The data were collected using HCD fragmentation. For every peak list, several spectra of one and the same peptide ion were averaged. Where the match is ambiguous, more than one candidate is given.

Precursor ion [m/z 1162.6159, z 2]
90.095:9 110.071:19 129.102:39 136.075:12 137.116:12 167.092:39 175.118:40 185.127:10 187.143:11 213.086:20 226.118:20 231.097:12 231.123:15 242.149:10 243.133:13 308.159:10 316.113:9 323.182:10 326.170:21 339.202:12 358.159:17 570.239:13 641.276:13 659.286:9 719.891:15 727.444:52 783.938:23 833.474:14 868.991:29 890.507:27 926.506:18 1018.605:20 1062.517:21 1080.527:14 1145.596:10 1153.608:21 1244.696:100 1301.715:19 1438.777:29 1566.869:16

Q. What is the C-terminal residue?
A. Arginine [R].

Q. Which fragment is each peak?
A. 175.118 = y1 +R | 727.444 = y6 | 890.507 = y7 +Y | 1018.605 = y8 +K | 1244.696 = y10 +PE | 1438.777 = y11 +H[+57.0215] | 719.891 = y11²⁺ | 1566.869 = y12 +K | 783.938 = y12²⁺ | 833.474 = y13²⁺ +V | 868.991 = y14²⁺ +A | 926.506 = y15²⁺ +D | 231.097 = b2 +ET | 659.286 = b6 | 1080.527 = b9 +VKH[+57.0215] | 213.086 = b2-H2O | 326.170 = b3-H2O | 570.239 = b5-H2O | 641.276 = b6-H2O | 1062.517 = b9-H2O | 1153.608 = precursor-H2O²⁺ | 226.118 = PQ internal | 242.149 = QL internal | 243.133 = LE internal | 316.113 = EDA internal | 323.182 = KH[+57.0215] internal | 339.202 = PQL internal | 358.159 = LED internal | 110.071 = imm. H | 136.075 = imm. Y

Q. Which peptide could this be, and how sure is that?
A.
#1 ETLEDAVKH[+57.0215]PEKYPQLTIR - 99%

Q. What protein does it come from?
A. Autonomous glycyl radical cofactor (grcA, P68066), residues 81 to 99.

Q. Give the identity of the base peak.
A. The identity of the m/z 1244.696 peak is y10: the last 10 residues (PEKYPQLTIR), charge 1+.

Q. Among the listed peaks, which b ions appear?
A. b2, b6 and b9.

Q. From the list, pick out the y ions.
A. y1, y6, y7, y8, y10, y11, y12, y13, y14 and y15.